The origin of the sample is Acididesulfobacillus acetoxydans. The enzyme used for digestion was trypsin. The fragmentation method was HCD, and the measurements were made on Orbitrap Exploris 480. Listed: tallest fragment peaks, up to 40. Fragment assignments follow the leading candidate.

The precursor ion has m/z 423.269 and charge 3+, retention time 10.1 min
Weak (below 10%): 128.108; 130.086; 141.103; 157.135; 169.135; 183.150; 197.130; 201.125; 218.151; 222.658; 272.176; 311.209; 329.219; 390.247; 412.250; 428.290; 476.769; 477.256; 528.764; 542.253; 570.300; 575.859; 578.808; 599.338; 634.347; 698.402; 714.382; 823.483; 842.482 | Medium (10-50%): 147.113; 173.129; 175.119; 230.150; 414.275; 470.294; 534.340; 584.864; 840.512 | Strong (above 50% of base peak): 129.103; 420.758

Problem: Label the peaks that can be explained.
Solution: 175.119 = y1, 222.658 = y3++, 840.512 = y7, 420.758 = y7++, 470.294 = y8++, 534.340 = y9++, 584.864 = y10++, 390.247 = y10+++, 201.125 = b2, 329.219 = b3, 428.290 = b4, 823.483 = y7-NH3, 412.250 = y7-NH3++, 575.859 = y10-H2O++, 311.209 = b3-H2O, 173.129 = a2, 169.135 = internal VP-CO, 197.130 = internal VP, 230.150 = internal TK

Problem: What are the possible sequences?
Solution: VTKVPVAEIRR - 99%